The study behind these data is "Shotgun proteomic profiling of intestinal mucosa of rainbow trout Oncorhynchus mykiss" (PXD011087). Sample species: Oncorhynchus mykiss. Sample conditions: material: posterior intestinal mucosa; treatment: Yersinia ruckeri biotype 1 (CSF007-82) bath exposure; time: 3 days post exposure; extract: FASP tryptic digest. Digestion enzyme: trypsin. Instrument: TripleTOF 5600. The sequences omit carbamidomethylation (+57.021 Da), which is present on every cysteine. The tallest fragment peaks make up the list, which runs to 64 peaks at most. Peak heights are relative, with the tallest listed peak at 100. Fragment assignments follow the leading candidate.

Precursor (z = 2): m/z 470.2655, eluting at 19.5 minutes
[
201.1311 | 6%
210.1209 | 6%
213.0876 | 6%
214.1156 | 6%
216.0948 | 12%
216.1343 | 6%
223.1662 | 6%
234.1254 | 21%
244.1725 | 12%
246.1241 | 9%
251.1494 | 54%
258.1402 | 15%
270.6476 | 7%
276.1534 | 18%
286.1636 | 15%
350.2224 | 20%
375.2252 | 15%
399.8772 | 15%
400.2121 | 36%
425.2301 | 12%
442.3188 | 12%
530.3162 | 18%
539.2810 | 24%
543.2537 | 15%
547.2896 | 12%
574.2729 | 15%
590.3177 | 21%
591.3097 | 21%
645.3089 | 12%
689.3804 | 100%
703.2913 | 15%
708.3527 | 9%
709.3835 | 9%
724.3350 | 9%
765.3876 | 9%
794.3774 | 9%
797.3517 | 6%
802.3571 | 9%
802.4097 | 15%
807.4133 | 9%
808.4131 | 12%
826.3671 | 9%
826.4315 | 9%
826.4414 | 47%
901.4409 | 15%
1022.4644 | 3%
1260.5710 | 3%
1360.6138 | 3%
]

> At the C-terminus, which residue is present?
Lysine, K.

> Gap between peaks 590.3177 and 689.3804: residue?
Here the gap is 99.0627, a match for valine (V) with its residue mass of 99.0684.

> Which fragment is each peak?
689.38 y6; 251.15 b2; 826.44 y7; 590.32 y5; 350.22 b3; 276.15 y2; 375.23 y3; 258.14 y2-H2O; 547.29 b5-H2O

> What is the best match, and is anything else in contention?
1. LHVTNVEK	98%